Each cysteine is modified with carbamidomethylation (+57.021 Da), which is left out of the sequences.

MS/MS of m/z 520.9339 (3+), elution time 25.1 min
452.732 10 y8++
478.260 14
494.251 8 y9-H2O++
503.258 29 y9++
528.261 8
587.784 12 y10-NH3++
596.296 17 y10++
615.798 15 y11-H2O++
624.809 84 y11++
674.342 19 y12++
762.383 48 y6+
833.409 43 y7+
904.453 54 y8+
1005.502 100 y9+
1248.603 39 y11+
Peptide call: AAAVGWTAAHFTTEK [99%]
Calculated monoisotopic mass: 1559.7732 Da
Share of listed intensity explained: 96%
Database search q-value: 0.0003
Precursor neutral mass: 1559.780 Da
Stretches of unproven order: H10-K15

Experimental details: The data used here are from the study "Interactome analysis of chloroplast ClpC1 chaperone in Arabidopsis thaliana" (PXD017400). Species of origin: Arabidopsis thaliana. Sample details: material: rosette leaf, StrepTactin affinity eluate. Enzyme used for proteolysis: trypsin. Spectra from Q Exactive.